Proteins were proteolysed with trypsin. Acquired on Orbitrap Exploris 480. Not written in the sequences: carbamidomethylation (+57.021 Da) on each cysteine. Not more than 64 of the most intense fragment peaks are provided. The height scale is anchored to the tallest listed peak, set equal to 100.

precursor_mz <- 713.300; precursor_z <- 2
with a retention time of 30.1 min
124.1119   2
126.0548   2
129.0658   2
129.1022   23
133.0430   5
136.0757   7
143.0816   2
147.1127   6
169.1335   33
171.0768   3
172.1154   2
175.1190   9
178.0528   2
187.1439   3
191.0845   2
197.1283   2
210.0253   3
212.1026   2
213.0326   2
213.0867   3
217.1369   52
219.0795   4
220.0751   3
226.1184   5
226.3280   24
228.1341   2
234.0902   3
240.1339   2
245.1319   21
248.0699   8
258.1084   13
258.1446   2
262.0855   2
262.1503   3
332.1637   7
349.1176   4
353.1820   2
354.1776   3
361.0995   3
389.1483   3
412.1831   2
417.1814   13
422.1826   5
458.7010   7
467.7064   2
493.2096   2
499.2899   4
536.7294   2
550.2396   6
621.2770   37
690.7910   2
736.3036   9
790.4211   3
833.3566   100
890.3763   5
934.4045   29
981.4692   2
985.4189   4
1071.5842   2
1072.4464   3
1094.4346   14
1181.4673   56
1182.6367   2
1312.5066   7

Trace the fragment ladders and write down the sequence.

In neutral form, the 2+ precursor at m/z 713.300 has a mass of 1424.585 Da.

y series, read from the C-terminus, beginning at water plus a proton (19.018):
y1 175.1190: +156.1012 = R
y2 262.1503: +87.0313 = S
y3 422.1826: +160.0323 = C(+57.02)
y4 550.2396: +128.0570 = Q
y5 621.2770: +71.0374 = A
y6 736.3036: +115.0266 = D
y7 833.3566: +97.0530 = P
y8 934.4045: +101.0479 = T
y9 1094.4346: +160.0301 = C(+57.02)
y10 1181.4673: +87.0327 = S
y11 1312.5066: +131.0393 = M
From the last y ion to the intact peptide (MH+): 113.09 = L/I

b ions read from the N-terminal end; the starting point is a proton (1.007):
b2 245.1319: +244.1246 = possibly F + P, or L/I + M
b3 332.1637: +87.0318 = S

The spectrum matches IMSCTPDAQCSR, whose calculated mass is 1424.585 Da. These steps cannot tell L from I.

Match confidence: high
Interpreted peaks: 133.0430 -> imm. C(cam) | 175.1190 -> y1 | 191.0845 -> int(MS-CO) | 213.0867 -> int(PD) | 217.1369 -> a2 | 219.0795 -> int(MS) | 220.0751 -> int(SC-CO) | 234.0902 -> int(CT-CO) | 245.1319 -> b2 | 248.0699 -> int(SC) | 262.0855 -> int(CT) | 262.1503 -> y2 | 332.1637 -> b3 | 349.1176 -> int(SCT) | 412.1831 -> int(PDAQ) | 417.1814 -> y7²⁺ | 422.1826 -> y3 | 458.7010 -> y8-H2O²⁺ | 467.7064 -> y8²⁺ | 550.2396 -> y4 | 621.2770 -> y5 | 736.3036 -> y6 | 833.3566 -> y7 | 934.4045 -> y8 | 1094.4346 -> y9 | 1181.4673 -> y10 | 1312.5066 -> y11